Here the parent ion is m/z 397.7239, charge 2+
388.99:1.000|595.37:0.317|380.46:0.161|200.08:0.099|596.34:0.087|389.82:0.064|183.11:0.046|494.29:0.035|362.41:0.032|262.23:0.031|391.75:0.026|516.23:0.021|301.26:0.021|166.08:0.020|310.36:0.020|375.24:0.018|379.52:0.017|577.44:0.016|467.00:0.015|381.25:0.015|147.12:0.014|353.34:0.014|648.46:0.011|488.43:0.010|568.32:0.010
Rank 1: AQTALYK - high, 99%
Modified residues: none | Chemical formula: C36H59N9O11 | Precursor error: -0.2 ppm | Intensity explained: 79% | Cleavages seen: 5 of 6 | Observed mass: 793.433 Da | Stretches of unproven order: A4-L5
Ion assignments:
388.99:1.000 = precursor-H2O++|595.37:0.317 = y5|380.46:0.161 = ?|200.08:0.099 = b2|596.34:0.087 = y5 iso1|389.82:0.064 = ?|183.11:0.046 = b2-NH3|494.29:0.035 = y4|362.41:0.032 = y6++|262.23:0.031 = ?|391.75:0.026 = ?|516.23:0.021 = ?|301.26:0.021 = b3|166.08:0.020 = ?|310.36:0.020 = y2|375.24:0.018 = ?|379.52:0.017 = ?|577.44:0.016 = ?|467.00:0.015 = ?|381.25:0.015 = ?|147.12:0.014 = y1|353.34:0.014 = ?|648.46:0.011 = ?|488.43:0.010 = ?|568.32:0.010 = ?

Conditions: The study covers Bathymodiolus thermophilus and Bathymodiolus azoricus. Conditions of this sample: material: gill tissue. The digestion used trypsin. Fragment m/z values are accurate only to about 0.5.